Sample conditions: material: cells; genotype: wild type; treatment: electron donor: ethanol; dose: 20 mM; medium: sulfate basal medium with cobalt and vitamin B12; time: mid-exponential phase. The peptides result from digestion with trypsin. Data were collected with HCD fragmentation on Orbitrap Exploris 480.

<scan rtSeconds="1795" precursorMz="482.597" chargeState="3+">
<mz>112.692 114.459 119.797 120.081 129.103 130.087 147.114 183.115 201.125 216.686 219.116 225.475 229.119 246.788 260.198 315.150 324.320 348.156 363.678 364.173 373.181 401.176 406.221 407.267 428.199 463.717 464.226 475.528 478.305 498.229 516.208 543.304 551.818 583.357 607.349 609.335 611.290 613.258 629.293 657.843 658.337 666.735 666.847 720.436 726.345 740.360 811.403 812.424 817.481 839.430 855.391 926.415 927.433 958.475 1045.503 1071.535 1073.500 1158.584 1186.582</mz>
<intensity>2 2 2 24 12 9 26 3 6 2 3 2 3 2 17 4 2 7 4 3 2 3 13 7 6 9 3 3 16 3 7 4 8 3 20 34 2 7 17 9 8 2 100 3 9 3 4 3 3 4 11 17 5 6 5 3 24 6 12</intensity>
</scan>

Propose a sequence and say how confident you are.
IDDREPLEAFIK (99%)

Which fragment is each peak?
- 147.114: y1
- 260.198: y2
- 407.267: y3
- 478.305: y4
- 607.349: y5
- 720.436: y6
- 817.481: y7
- 551.818: y9 2+
- 609.335: y10 2+
- 666.847: y11 2+
- 229.119: b2
- 629.293: b5
- 315.150: b5 2+
- 726.345: b6
- 363.678: b6 2+
- 839.430: b7
- 1186.582: b10
- 129.103: y1-H2O
- 130.087: y1-NH3
- 543.304: y9-NH3 2+
- 657.843: y11-H2O 2+
- 658.337: y11-NH3 2+
- 201.125: a2
- 1158.584: a10
- 348.156: EAF internal
- 516.208: DDRE internal
- 120.081: imm. F

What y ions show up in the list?
y1, y2, y3, y4, y5, y6, y7, y9, y10 and y11.

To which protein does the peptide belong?
ATPase (C3Y92_05965, A0A4P6HI36, Solidesulfovibrio carbinolicus), residues 1158 to 1169.